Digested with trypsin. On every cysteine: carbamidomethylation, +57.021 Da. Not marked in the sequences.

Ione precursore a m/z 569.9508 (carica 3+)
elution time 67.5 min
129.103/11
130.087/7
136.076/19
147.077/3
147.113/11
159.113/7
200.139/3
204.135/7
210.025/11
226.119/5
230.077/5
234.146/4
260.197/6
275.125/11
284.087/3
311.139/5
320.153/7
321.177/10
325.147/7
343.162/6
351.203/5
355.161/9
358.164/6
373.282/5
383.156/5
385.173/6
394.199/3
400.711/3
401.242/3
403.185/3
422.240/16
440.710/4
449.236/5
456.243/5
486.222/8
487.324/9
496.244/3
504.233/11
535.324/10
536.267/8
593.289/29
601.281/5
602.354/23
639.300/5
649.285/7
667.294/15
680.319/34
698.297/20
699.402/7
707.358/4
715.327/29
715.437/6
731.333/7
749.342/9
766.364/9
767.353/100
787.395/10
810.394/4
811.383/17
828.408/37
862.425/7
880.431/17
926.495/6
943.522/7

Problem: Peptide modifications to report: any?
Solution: No, none.

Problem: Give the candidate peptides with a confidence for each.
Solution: DKLDENLLSSGSQSSK (confidence 99%)

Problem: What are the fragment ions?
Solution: y1-H2O (129.103); y1-NH3 (130.087); y1 (147.113); b2-H2O (226.119); y2 (234.146); y3 (321.177); b6++ (358.164); internal-LLSS (401.242); y4 (449.236); y5 (536.267); y6 (593.289); b5 (601.281); y7 (680.319); b6-NH3 (698.297); b6 (715.327); y8-H2O (749.342); y8 (767.353); b7-H2O (810.394); b7-NH3 (811.383); b7 (828.408); y9-H2O (862.425); y9 (880.431)
Looks chimeric with: HHQTYVDNLNNLIK (3+, m/z 570.30): y2 (260.197); b2 (275.125); y3 (373.282); b3 (403.185); y4 (487.324); b4 (504.233); b5 (667.294); b6 (766.364); y8 (943.522)